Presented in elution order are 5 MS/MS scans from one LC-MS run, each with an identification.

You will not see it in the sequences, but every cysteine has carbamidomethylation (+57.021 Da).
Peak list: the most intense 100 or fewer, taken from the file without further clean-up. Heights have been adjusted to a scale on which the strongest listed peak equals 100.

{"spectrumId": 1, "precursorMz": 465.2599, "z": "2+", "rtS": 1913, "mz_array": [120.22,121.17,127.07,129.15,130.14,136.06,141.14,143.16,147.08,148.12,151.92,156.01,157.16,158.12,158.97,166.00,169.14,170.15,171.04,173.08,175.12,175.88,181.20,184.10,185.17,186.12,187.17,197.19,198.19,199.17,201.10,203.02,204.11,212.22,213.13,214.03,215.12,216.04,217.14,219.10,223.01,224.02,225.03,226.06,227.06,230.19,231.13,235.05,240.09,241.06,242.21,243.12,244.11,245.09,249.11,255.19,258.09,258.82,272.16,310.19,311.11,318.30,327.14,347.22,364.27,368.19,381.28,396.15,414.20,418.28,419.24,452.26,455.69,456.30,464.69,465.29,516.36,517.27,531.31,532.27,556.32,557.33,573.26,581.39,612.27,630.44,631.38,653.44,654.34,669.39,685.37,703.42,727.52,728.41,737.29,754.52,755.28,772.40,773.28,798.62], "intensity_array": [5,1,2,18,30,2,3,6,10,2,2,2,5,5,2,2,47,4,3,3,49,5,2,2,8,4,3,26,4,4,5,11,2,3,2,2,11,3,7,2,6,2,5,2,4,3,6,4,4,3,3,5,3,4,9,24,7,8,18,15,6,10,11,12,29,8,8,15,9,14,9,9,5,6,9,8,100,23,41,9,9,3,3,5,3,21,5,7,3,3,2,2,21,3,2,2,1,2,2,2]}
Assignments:
147.08  y1
347.22  y3
418.28  y4
531.31  y5
630.44  y6
727.52  y7
364.27  y7^2+
203.02  b2
129.15  y1-H2O
130.14  y1-NH3
185.17  b2-H2O
381.28  b4-H2O
175.12  a2
272.16  a3
532.27  y5 isotope
631.38  y6 isotope
728.41  y7 isotope
Plausible peptides:
1. MAPVLAAEK | firm
Mods: none
Source protein: Putative Rieske 2Fe-2S iron-sulfur protein MSMEG_6410/MSMEI_6242 (MSMEG_6410, A0R635)

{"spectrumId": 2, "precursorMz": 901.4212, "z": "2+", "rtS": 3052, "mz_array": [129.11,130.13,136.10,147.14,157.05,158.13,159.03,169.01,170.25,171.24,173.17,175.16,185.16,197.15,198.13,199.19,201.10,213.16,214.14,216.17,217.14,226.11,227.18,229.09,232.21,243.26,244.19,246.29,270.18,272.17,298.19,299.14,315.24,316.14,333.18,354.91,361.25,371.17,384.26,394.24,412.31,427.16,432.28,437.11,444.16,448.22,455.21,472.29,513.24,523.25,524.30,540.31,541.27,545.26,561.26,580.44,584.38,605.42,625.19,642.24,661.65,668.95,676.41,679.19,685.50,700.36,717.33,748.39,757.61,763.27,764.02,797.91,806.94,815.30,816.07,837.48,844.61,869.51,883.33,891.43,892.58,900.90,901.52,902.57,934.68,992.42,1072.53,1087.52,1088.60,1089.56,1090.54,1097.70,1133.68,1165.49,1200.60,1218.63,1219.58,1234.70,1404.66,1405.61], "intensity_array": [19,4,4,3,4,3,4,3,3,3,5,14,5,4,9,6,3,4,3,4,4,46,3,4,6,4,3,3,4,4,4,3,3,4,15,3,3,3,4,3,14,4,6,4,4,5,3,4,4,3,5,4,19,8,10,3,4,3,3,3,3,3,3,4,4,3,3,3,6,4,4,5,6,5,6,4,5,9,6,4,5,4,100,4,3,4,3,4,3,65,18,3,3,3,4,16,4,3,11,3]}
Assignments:
175.16  y1
246.29  y2
333.18  y3
448.22  y4
561.26  y5
676.41  y6
891.43  y8
992.42  y9
1089.56  y10
545.26  y10^2+
1218.63  y11
1404.66  y12
815.30  y14^2+
173.17  b2
270.18  b3
584.38  b5
315.24  y3-H2O
316.14  y3-NH3
1072.53  y10-NH3
1200.60  y11-H2O
159.03  W immonium
1090.54  y10 isotope
1219.58  y11 isotope
1405.61  y12 isotope
Plausible peptides:
1. TAPQWEPTQSDIDSAR | firm
Mods: none
Source protein: Acetoacetyl-CoA synthase (MSMEG_6024, A0R511)

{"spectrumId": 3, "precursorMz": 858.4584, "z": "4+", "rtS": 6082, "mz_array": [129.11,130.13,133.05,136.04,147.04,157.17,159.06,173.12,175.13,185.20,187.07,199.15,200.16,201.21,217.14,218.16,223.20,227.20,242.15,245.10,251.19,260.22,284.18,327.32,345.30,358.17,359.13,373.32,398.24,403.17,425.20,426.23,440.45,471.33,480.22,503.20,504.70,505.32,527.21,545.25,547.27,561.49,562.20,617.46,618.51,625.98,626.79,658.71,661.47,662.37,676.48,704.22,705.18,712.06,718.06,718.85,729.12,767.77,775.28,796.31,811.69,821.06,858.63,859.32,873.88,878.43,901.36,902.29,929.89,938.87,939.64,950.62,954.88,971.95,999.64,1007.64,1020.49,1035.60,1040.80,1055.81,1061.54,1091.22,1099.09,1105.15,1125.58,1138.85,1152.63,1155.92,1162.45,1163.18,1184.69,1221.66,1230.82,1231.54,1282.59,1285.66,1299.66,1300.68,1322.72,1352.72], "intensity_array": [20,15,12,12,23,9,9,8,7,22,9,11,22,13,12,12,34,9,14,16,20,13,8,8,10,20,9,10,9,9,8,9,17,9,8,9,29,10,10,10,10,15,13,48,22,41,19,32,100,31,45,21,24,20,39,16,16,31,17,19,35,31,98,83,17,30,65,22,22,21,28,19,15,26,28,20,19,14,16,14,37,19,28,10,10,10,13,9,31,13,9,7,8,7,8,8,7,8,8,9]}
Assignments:
147.04  y1
260.22  y2
373.32  y3
617.46  y5
1352.72  y12
1055.81  y19^2+
1091.22  y20^2+
1155.92  y21^2+
251.19  b2
440.45  b7^2+
561.49  b9^2+
625.98  b10^2+
661.47  b11^2+
718.06  b12^2+
767.77  b13^2+
1162.45  b20^2+
1230.82  b21^2+
821.06  b21^3+
901.36  b24^3+
129.11  y1-H2O
1221.66  b21-H2O^2+
223.20  a2
618.51  y5 isotope
Plausible peptides:
1. HIEDRLDEIEALVVTHAHEDHIGAIPFLLK | firm
Mods: none
Source protein: Ribonuclease J (rnj, A0QVT2)

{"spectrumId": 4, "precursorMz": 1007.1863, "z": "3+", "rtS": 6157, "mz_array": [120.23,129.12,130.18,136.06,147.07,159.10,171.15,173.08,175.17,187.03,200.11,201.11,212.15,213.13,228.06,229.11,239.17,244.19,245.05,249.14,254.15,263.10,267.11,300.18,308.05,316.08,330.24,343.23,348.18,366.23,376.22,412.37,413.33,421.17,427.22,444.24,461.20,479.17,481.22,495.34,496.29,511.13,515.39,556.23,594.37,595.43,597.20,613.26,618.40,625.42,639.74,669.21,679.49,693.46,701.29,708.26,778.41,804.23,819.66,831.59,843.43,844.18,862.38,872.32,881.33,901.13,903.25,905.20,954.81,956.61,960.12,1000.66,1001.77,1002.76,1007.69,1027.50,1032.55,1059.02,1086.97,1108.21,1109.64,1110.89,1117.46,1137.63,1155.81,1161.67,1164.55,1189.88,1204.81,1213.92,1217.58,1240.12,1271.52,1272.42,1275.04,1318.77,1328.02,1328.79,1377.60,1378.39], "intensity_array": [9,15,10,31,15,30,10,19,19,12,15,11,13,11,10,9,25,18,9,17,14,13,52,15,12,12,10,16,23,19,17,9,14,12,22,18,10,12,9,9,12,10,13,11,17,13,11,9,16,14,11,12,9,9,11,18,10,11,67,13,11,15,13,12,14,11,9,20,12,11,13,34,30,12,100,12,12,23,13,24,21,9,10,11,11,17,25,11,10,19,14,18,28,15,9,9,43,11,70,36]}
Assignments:
175.17  y1
831.59  y8
708.26  y14^2+
1000.66  y19^2+
1164.55  y22^2+
1213.92  y23^2+
1271.52  y24^2+
1328.02  y25^2+
1377.60  y26^2+
267.11  b2
366.23  b3
479.17  b4
594.37  b5
693.46  b6
244.19  y2-H2O
249.14  b2-H2O
348.18  b3-H2O
461.20  b4-H2O
239.17  a2
Plausible peptides:
1. HEVLDVIVDAEDRNAAIDNVANLLGTSR | good
Mods: none

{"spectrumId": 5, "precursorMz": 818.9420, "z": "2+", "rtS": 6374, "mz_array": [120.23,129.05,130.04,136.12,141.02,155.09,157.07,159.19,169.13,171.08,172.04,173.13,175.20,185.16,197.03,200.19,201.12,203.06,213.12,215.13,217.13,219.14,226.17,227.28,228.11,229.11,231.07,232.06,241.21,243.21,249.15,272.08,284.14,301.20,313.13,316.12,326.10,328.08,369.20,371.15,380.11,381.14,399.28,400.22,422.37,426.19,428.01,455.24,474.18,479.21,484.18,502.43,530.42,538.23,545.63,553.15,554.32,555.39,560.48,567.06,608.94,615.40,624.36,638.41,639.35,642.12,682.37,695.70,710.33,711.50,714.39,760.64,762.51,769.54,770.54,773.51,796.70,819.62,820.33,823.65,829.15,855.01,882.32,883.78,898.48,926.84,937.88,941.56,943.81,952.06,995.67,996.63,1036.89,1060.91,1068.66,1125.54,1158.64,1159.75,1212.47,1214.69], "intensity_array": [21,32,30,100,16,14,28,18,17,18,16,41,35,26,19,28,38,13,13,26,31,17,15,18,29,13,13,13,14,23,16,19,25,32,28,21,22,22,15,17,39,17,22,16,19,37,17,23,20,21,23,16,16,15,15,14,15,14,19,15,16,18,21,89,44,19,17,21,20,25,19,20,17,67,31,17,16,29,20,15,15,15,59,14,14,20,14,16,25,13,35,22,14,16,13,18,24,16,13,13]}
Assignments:
173.13  y2
638.41  y6
769.54  y7
995.67  y9
1158.64  y10
217.13  b2
380.11  b3
479.21  b4
155.09  y2-H2O
624.36  b5-H2O
136.12  Y immonium
639.35  y6 isotope
770.54  y7 isotope
996.63  y9 isotope
1159.75  y10 isotope
Plausible peptides:
1. TDYVYLLMPVRLPG | firm
Mods: none
Source protein: Beta sliding clamp (dnaN, A0QND6)

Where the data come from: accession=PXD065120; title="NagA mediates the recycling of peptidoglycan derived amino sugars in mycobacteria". The sample was prepared from Mycolicibacterium smegmatis. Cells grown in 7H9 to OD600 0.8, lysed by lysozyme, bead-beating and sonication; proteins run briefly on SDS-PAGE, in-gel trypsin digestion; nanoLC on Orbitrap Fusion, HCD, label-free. Conditions of this sample: material: whole cells; medium: Middlebrook 7H9; time: mid-exponential phase (OD600 0.8); genotype: nagA deletion mutant. The protease used was trypsin. Instrument used: Orbitrap Fusion. Low-resolution MS/MS; allow 0.5 m/z on fragment masses.